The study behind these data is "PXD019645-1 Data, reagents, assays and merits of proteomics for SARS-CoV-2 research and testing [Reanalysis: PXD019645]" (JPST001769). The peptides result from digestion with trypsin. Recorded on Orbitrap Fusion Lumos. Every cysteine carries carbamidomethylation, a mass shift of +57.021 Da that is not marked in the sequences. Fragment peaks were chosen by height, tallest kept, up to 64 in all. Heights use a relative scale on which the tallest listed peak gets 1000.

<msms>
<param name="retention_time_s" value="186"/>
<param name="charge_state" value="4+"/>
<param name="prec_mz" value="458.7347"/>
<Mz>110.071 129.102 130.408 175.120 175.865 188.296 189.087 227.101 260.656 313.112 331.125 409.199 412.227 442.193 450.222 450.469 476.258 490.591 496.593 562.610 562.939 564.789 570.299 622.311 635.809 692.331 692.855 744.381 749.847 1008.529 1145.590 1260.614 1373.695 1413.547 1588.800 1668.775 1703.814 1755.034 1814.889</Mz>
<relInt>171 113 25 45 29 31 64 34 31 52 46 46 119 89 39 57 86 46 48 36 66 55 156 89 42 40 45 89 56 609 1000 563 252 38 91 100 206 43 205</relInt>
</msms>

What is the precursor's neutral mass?
A neutral mass of 1830.910 Da follows from (m/z − 1.00728) × 4.

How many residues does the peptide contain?
16 residues in total.

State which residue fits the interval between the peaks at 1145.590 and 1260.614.
The gap is 115.024, which matches aspartate (D), residue mass 115.027.

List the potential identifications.
KDTNIDHGQPRPPSNR, probability 0.99

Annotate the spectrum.
110.071  imm. H
175.120  y1
227.101  b2-NH3
313.112  int. DTN-H2O
331.125  int. DTN
412.227  y7 2+
442.193  b4-NH3
476.258  y8 2+
496.593  y13 3+
564.789  y10-NH3 2+
570.299  y5
622.311  y11-NH3 2+
744.381  y13 2+
1008.529  y9
1145.590  y10
1260.614  y11
1373.695  y12
1588.800  y14
1703.814  y15

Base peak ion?
The annotation at m/z 1145.590 is y10, which stands for the last 10 residues (HGQPRPPSNR), charge 1+.

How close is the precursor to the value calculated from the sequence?
From the calculated m/z, 458.7344, an error of +0.6 ppm follows.